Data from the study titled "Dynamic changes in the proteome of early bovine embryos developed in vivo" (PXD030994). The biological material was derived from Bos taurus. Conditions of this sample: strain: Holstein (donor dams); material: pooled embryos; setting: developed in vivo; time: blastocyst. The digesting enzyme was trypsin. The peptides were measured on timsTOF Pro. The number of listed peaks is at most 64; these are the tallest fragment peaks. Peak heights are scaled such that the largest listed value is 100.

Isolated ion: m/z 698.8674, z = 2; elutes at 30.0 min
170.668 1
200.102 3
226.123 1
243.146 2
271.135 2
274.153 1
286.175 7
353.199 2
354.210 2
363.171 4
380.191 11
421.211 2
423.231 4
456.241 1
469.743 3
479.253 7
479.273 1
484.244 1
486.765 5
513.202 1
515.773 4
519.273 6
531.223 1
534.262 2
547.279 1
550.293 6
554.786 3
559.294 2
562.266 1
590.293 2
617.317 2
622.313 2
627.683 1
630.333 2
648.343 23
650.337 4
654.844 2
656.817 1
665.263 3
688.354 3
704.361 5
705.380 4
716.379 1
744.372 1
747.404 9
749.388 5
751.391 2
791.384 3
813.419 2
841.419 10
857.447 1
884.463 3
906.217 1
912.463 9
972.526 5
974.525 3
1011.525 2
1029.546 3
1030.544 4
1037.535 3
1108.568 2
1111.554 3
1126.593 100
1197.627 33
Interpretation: AQAPGPQVPQHPVA
Confidence: high
PTMs: none; Molecular formula: C62H97N19O18; Calculated monoisotopic mass: 1395.7259 Da; Error: -4.0 ppm; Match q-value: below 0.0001; Protein match: Oocyte-expressed protein homolog (OOEP, A0JNQ6); Species: Bos taurus; Measured neutral mass: 1395.720 Da; Order taken from the database: A1-Q2, P6-Q7, P9-Q10, P12-A14
Labelled peaks: 1126.593 y11 | 1197.627 y12 | 648.343 y6 | 380.191 int PGPQ | 747.404 y7 | 286.175 y3 | 550.293 int PQVPQ | 972.526 y9 | 486.765 y9(2+) | 749.388 b8 | 650.337 b7 | 423.231 y4 | 200.102 b2 | 1029.546 y10 | 1111.554 b11 | 654.844 y13-NH3(2+) | 271.135 b3 | 534.262 y5-NH3 | 559.294 int PQHPV | 243.146 a3 | 547.279 b11-H2O(2+)